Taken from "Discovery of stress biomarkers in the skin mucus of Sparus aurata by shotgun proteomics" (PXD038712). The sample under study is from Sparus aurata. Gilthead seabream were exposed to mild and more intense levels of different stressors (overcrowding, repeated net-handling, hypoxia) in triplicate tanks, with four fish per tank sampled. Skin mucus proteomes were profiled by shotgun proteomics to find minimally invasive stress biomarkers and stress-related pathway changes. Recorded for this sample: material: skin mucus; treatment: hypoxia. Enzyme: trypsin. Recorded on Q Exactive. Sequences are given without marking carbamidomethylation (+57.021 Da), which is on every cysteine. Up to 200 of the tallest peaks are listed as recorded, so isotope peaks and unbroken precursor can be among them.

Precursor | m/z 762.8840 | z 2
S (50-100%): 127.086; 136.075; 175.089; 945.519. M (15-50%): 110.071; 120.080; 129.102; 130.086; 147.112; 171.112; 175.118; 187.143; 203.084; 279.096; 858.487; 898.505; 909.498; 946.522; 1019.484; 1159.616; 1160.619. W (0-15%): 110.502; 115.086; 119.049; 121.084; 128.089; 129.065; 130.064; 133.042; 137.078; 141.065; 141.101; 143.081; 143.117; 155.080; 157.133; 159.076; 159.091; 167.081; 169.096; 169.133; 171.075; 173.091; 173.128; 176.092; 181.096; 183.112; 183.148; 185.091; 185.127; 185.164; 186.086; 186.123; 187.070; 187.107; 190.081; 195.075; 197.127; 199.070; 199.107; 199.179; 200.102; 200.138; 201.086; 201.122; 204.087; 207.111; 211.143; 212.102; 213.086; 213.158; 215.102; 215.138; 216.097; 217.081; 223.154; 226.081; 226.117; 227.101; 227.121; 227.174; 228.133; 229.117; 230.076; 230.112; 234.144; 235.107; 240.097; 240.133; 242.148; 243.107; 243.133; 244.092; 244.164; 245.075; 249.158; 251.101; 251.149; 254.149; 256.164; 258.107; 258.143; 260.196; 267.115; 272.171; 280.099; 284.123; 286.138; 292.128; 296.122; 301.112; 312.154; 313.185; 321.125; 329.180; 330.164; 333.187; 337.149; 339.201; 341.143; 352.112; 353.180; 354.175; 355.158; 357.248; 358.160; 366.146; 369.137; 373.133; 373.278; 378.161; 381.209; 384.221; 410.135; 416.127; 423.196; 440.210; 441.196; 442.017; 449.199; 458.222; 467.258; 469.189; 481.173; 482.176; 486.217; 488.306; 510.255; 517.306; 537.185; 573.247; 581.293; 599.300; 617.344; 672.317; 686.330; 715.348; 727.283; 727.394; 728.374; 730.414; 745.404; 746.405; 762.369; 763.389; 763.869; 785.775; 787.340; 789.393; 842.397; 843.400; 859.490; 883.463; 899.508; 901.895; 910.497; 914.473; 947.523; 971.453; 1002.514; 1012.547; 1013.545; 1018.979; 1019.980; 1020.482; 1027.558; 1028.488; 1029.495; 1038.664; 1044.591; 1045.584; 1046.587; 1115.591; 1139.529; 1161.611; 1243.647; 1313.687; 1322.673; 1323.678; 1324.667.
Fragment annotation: 129.10: y1-H2O, 130.09: y1-NH3, 136.08: immonium Y, 137.08: immonium Y isotope, 147.11: y1, 175.09: a2, 176.09: a2 isotope, 203.08: b2, 204.09: b2 isotope, 260.20: y2, 329.18: int(SLQ), 358.16: int(EDI), 366.15: b3, 373.13: int(QED), 373.28: y3, 378.16: int(YDV), 410.14: int(MYD), 458.22: int(SLQE), 481.17: b4, 482.18: b4 isotope, 486.22: int(LQED), 488.31: y4, 617.34: y5, 727.39: y6-H2O, 728.37: y6-NH3, 745.40: y6, 746.41: y6 isotope, 858.49: y7, 859.49: y7 isotope, 945.52: y8, 946.52: y8 isotope, 947.52: y8 2nd isotope, 1027.56: y9-NH3, 1044.59: y9, 1159.62: y10, 1160.62: y10 isotope, 1322.67: y11, 1323.68: y11 isotope
Putative peptide: AMYDVSLQEDILK
Match confidence: confident
PTMs: none | Elemental formula: C67H109N15O23S | Error: -0.5 ppm | Bonds covered: 11 of 12 | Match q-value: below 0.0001 | Protein match: Annexin (LOC115592787, A0A671XRZ8) | Protein's organism: Sparus aurata